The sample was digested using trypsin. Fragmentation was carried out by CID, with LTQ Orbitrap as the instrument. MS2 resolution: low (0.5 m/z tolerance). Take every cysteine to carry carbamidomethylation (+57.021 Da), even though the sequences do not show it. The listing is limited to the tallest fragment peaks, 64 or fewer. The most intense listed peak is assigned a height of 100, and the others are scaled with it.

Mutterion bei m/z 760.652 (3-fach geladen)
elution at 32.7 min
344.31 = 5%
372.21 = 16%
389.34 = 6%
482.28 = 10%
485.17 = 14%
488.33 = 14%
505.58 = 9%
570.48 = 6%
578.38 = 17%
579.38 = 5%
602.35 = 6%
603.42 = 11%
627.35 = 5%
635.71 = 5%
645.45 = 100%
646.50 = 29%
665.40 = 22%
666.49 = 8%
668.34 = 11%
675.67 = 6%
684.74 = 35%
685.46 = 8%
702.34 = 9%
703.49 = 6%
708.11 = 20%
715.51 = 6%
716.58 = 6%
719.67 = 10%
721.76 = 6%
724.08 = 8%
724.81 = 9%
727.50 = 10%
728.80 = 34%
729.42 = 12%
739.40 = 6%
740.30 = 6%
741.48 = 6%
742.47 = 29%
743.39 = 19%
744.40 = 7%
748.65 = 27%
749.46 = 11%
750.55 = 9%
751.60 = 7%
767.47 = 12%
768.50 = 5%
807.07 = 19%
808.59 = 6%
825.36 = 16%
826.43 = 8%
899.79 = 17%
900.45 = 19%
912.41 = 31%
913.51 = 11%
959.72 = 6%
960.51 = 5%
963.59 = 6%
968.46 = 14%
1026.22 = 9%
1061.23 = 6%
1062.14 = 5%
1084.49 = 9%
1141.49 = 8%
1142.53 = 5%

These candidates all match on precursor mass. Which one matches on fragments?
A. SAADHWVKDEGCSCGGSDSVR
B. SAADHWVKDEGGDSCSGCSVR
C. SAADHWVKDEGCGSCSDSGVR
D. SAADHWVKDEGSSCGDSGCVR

Which one? B, SAADHWVKDEGGDSCSGCSVR.

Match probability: 0.99
Fragment assignments: {"344.31": "y3-NH3", "482.28": "b5", "570.48": "b10(2+)", "578.38": "y5", "579.38": "y5 isotope", "665.40": "y6", "666.49": "y6 isotope", "668.34": "b6", "684.74": "b13(2+) or y18(3+)", "708.11": "y19(3+)", "728.80": "b14(2+)", "739.40": "a7", "767.47": "b7", "768.50": "b7 isotope", "807.07": "y15(2+)", "808.59": "b15(2+)", "825.36": "y7", "826.43": "y7 isotope", "912.41": "y8", "913.51": "y8 isotope", "968.46": "y17(2+)", "1026.22": "y18(2+)", "1084.49": "y10", "1141.49": "y11", "1142.53": "y11 isotope"}